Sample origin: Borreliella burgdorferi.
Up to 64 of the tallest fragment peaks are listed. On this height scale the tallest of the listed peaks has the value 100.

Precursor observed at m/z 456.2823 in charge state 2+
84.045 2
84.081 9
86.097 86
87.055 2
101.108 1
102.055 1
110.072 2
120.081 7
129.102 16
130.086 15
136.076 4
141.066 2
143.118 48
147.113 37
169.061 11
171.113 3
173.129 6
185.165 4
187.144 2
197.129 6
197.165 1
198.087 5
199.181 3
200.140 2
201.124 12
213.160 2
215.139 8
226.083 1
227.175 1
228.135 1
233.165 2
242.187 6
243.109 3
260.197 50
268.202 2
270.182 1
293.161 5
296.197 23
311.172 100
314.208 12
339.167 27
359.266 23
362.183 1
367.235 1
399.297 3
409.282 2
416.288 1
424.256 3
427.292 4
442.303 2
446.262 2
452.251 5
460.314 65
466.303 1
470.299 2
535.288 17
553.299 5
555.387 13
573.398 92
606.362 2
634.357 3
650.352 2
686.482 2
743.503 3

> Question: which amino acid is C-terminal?
Residue: lysine (K).

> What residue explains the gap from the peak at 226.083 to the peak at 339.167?
Measured gap 113.084 versus residue mass 113.084: a match to leucine or isoleucine (L/I).

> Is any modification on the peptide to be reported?
Yes, it bears cyclisation to pyroglutamate on the N-terminus.

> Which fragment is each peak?
mz,ion
147.113,y1+
260.197,y2+
359.266,y3+
460.314,y4+
573.398,y5+
686.482,y6+
743.503,y7+
169.061,b2+
226.083,b3+
339.167,b4+
452.251,b5+
553.299,b6+
129.102,y1-H2O+
130.086,y1-NH3+
242.187,y2-H2O+
442.303,y4-H2O+
555.387,y5-H2O+
535.288,b6-H2O+
634.357,b7-H2O+
84.045,a1+
141.066,a2+
198.087,a3+
311.172,a4+
424.256,a5+
143.118,internal-GI-CO
171.113,internal-GI
173.129,internal-TV-CO
185.165,internal-VL-CO
187.144,internal-LT-CO
197.129,internal-LT-H2O
199.181,internal-IL-CO
201.124,internal-TV
213.160,internal-VL
215.139,internal-LT
227.175,internal-IL
228.135,internal-GGI
296.197,internal-LTV-H2O
314.208,internal-LTV
427.292,internal-ILTV
84.081,immonium K-NH3
86.097,immonium L/I
101.108,immonium K
102.055,immonium E

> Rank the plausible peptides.
[Glu->pyro-Glu]-EGGILTVLK
Confidence in the match: 99%
Other possibilities: -

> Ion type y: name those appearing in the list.
y1, y2, y3, y4, y5, y6 and y7.

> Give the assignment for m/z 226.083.
The peak at m/z 226.083 is the ion b3+, which here means the first 3 residues (EGG), charge 1+.

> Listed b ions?
b2, b3, b4, b5 and b6.

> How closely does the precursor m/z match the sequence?
m/z calculated: 456.2817. Resulting error: +1.4 ppm.